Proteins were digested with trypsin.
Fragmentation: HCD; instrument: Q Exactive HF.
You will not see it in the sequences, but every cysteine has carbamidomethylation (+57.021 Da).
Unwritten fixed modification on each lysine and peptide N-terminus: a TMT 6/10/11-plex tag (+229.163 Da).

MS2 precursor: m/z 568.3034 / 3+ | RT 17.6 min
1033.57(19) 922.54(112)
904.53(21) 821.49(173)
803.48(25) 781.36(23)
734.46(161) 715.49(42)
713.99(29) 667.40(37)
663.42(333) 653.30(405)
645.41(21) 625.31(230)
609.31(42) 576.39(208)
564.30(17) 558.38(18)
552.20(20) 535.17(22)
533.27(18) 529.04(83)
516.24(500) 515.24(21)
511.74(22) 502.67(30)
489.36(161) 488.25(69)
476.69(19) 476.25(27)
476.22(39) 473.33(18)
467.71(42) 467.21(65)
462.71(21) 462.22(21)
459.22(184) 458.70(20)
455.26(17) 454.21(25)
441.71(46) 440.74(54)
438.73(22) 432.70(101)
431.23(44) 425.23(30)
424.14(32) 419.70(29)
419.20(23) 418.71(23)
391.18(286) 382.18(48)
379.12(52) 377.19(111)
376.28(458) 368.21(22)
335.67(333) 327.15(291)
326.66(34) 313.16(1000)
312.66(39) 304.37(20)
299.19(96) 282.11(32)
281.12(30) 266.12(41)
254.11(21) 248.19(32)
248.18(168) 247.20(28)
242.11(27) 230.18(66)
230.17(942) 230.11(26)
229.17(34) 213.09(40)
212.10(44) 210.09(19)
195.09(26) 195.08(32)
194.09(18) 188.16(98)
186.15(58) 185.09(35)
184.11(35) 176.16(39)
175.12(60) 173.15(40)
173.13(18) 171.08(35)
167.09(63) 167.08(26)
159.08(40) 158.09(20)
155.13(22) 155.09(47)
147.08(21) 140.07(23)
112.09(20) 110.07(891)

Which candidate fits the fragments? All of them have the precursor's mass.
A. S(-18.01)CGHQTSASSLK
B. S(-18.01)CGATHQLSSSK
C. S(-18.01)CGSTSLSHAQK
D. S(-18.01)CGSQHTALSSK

A
b and y ions matched: 15 for A, 4 for B, 4 for C and 6 for D.

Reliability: very likely, 90%
Peak annotations: y1 376.28, y2 489.36, y3 576.39, y4 663.42, y5 734.46, y6 821.49, y7 922.54, b1 299.19, b2 459.22, b3 516.24, b4 653.30, b4++ 327.15, b5 781.36, b5++ 391.18, b6++ 441.71, y3-H2O 558.38, y4-H2O 645.41, y6-H2O 803.48, y7-H2O 904.53, y8-NH3 1033.57, b5-H2O++ 382.18, b6-H2O++ 432.70, b7-H2O++ 476.22, b8-H2O++ 511.74, a2 431.23, a3 488.25, a4 625.31, internal-SA 159.08, internal-GH-CO 167.09, internal-GH 195.09, internal-QT-H2O 212.10, internal-QT 230.11, internal-HQ 266.12, internal-HQTS 454.21, H immonium 110.07, tag ion 230.17